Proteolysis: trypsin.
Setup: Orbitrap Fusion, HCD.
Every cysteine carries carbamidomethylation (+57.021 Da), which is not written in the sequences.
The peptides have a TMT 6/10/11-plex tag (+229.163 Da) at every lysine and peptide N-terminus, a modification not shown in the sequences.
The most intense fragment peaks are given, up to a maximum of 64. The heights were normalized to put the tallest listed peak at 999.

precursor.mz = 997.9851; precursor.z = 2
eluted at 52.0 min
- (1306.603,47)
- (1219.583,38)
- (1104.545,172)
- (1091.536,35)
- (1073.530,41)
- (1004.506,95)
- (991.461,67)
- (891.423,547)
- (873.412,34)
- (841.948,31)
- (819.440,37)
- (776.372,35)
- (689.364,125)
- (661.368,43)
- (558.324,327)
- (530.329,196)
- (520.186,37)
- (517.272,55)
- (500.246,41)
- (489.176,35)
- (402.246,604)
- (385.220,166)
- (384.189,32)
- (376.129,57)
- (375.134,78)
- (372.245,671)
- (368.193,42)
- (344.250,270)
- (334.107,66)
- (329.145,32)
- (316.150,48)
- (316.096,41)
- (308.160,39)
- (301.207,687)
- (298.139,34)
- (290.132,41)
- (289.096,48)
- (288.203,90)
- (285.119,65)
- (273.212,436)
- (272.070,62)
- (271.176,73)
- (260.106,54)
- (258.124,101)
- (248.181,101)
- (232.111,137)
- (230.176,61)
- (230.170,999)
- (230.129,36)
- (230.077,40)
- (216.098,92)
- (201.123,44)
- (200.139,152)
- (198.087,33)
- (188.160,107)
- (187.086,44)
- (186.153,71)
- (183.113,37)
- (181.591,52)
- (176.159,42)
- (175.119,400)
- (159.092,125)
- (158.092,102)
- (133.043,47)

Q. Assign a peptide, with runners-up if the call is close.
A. AAWMSDISQCVDNIR (confident)

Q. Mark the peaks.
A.
133.043  imm C(cam)
158.092  y1-NH3
159.092  imm W
175.119  y1
183.113  internal IS-H2O
198.087  internal SQ-H2O
201.123  internal IS
216.098  internal SQ
230.077  internal DN
230.129  internal AW-CO
230.170  cleaved tag
232.111  internal CV-CO
258.124  internal AW
260.106  internal CV
271.176  y2-NH3
273.212  a1
288.203  y2
289.096  internal QC
298.139  internal SDI-H2O
301.207  b1
316.096  internal MSD-H2O
316.150  internal SDI
329.145  internal VDN
334.107  internal MSD
344.250  a2
372.245  b2
375.134  internal CVD
376.129  internal SQC
385.220  y3-NH3
402.246  y3
489.176  internal CVDN
500.246  y4-NH3
517.272  y4
520.186  internal WMSD
530.329  a3
558.324  b3
661.368  a4
689.364  b4
776.372  y6
873.412  b6-H2O
891.423  b6
991.461  y8
1004.506  b7
1073.530  b8-H2O
1091.536  b8
1104.545  y9
1306.603  y11

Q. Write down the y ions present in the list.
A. y1, y2, y3, y4, y6, y8, y9 and y11.

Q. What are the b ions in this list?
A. b1, b2, b3, b4, b6, b7 and b8.

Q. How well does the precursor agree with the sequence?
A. The deviation from the calculated m/z of 997.9849 is +0.2 ppm.

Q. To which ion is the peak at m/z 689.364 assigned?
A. At m/z 689.364 the ion is b4, which denotes the first 4 residues (AAWM), charge 1+.